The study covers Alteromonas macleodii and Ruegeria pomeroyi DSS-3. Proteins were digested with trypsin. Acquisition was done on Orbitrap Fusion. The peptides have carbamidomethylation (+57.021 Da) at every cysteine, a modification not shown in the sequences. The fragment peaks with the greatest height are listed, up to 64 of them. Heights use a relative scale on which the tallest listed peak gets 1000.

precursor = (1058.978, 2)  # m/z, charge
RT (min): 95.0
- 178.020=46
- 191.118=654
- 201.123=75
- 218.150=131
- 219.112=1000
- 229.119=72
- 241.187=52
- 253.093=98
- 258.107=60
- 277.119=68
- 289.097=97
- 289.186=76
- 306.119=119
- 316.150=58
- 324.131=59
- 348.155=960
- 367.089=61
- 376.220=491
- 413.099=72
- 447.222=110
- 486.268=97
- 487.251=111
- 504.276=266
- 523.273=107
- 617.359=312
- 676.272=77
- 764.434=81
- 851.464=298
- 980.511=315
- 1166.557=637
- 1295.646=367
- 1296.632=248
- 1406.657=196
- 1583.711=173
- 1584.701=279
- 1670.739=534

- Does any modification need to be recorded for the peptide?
  None to report.

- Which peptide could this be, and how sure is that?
  AFEVSCQEGEESFLQSAAK - high, 99%

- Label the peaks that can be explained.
  y2 = 218.150; y3 = 289.186; y4 = 376.220; y5 = 504.276; y6 = 617.359; y7 = 764.434; y8 = 851.464; y9 = 980.511; y11 = 1166.557; y14 = 1583.711; y15 = 1670.739; b2 = 219.112; b3 = 348.155; b4 = 447.222; y2-NH3 = 201.123; y5-H2O = 486.268; y5-NH3 = 487.251; y13-NH3 = 1406.657; b6-H2O = 676.272; a2 = 191.118; int. EV = 229.119; int. QE = 258.107; int. FE = 277.119; int. CQ = 289.097; int. EVS = 316.150; y14 isotope = 1584.701